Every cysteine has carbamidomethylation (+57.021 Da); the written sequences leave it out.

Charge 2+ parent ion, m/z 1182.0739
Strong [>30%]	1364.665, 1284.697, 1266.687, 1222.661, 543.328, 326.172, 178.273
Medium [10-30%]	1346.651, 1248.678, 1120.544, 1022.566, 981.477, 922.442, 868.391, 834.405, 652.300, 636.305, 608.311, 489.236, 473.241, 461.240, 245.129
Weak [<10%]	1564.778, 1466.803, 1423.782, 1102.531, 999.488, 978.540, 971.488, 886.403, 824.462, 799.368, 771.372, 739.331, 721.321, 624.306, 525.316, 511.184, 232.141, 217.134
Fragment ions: {"232.14": "y2 +GR", "543.33": "y5 +PLT", "922.44": "y8 +PTT[Phospho]", "1120.54": "y10 +PT", "1364.67": "y12 +PF", "1564.78": "y14 +SI", "245.13": "b2 +FP", "473.24": "b4 +LD", "636.31": "b5 +Y", "799.37": "b6 +Y", "886.40": "b7 +S", "999.49": "b8 +I", "525.32": "y5-H2O", "824.46": "y8-H3PO4", "1022.57": "y10-H3PO4", "1102.53": "y10-H2O", "1266.69": "y12-H3PO4", "1346.65": "y12-H2O", "1466.80": "y14-H3PO4", "868.39": "b7-H2O", "981.48": "b8-H2O", "217.13": "a2", "608.31": "a5", "771.37": "a6", "971.49": "a8", "326.17": "internal PLD", "461.24": "internal YSIP", "489.24": "internal PLDY", "652.30": "internal PLDYY", "739.33": "internal PLDYYS"}
Call: FPLDYYSIPFPTPTT[Phospho]PLTGR
How sure: 85%
Lower-ranked matches: FPLDYYSIPFPTPT[Phospho]TPLTGR (confidence 10%)
Same sequence; the site is what is uncertain.
Modifications: phosphorylation on T15
Molecular formula: C110H160N23O33P
Precursor error: +1.9 ppm
Explained intensity: 75%
Measured neutral mass: 2362.133 Da

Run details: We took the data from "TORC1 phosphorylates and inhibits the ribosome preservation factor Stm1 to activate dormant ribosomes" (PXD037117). Organisms in this study: Saccharomyces cerevisiae and Homo sapiens. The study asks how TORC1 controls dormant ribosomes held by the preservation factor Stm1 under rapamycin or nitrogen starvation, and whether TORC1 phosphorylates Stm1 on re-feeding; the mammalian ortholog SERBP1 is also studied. Sample details: extract: phosphopeptides (Fe(III)-IMAC enrichment). The measurements were made on Orbitrap Fusion Lumos.